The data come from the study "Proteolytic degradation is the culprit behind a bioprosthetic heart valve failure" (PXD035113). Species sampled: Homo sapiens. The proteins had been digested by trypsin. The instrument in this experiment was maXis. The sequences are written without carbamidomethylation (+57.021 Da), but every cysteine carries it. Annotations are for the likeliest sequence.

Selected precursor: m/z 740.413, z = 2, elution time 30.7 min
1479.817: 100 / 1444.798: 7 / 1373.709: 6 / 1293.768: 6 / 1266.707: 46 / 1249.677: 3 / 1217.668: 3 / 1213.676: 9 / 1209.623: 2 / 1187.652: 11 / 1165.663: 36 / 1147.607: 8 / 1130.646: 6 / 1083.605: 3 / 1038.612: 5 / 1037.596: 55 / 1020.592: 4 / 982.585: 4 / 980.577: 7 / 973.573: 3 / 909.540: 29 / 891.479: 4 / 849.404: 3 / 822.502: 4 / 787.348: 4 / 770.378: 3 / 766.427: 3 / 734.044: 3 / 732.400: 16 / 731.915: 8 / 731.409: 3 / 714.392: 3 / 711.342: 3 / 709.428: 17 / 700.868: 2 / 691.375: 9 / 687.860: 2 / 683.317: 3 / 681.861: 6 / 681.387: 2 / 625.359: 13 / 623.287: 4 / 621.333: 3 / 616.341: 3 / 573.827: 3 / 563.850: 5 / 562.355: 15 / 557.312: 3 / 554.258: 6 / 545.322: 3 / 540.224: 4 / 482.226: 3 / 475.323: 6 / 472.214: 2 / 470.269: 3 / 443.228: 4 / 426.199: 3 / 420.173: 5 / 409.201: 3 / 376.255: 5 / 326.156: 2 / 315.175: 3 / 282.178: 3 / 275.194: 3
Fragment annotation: 376.255 [y3], 475.323 [y4], 562.355 [y5], 709.428 [y6], 822.502 [y7], 909.540 [y8], 980.577 [y9], 1037.596 [y10], 1165.663 [y11], 1266.707 [y12], 443.228 [b4], 545.322 [y5-NH3], 1249.677 [y12-NH3], 426.199 [b4-NH3], 554.258 [b6-NH3], 731.409 [precursor-H2O++], 1479.817 [precursor]
Putative IDs:
- VNTQGASLFSVTKK | 99%
Calculated mass: 1478.8093 Da
Explained intensity: 61%
Cleavages seen: 10 of 13
Protein's organism: Homo sapiens
Precursor neutral mass: 1478.811 Da
Specificity: one end was not made by the enzyme